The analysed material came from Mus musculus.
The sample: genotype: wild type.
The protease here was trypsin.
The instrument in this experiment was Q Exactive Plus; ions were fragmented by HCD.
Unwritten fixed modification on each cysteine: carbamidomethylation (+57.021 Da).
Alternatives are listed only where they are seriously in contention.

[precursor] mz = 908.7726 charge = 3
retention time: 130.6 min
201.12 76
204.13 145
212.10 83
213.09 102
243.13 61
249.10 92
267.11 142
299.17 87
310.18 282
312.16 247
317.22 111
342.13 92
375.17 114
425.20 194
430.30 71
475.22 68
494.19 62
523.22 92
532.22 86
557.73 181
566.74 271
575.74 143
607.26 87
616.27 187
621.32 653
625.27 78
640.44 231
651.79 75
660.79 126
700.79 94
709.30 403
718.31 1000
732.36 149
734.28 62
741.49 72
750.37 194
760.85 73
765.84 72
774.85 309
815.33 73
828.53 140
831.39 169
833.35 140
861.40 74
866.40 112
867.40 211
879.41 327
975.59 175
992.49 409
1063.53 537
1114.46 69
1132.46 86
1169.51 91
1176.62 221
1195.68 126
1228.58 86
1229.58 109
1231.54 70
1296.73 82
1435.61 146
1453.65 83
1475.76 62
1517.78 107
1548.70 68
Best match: EHSNEHVTESVADLLALEEPVDYK (prob. 99%)
Molecular formula: C118H182N30O44 | Error: +1.2 ppm | Intensity explained: 71% | Protein: Sodium-dependent neutral amino acid transporter SLC6A17 (Slc6a17, Q8BJI1) | Location: 11-34 | Measured neutral mass: 2723.296 Da
Assignments: 201.12 -> internal VT; 243.13 -> internal LE; 249.10 -> b2-H2O; 267.11 -> b2; 310.18 -> y2; 312.16 -> internal PVD; 425.20 -> y3; 475.22 -> internal PVDY; 523.22 -> b9-H2O++; 532.22 -> b9++; 566.74 -> b10-H2O++; 575.74 -> b10++; 616.27 -> b11-H2O++; 621.32 -> y5; 625.27 -> b11++; 651.79 -> b12-H2O++; 660.79 -> b12++; 709.30 -> b13-H2O++; 718.31 -> b13++; 732.36 -> y6-H2O; 734.28 -> b6; 750.37 -> y6; 765.84 -> b14-H2O++; 774.85 -> b14++; 831.39 -> b15++; 833.35 -> b7; 861.40 -> y7-H2O; 879.41 -> y7; 992.49 -> y8; 1063.53 -> y9; 1132.46 -> b10-H2O; 1176.62 -> y10; 1231.54 -> b11-H2O; 1435.61 -> b13; 1475.76 -> y13; 1548.70 -> b14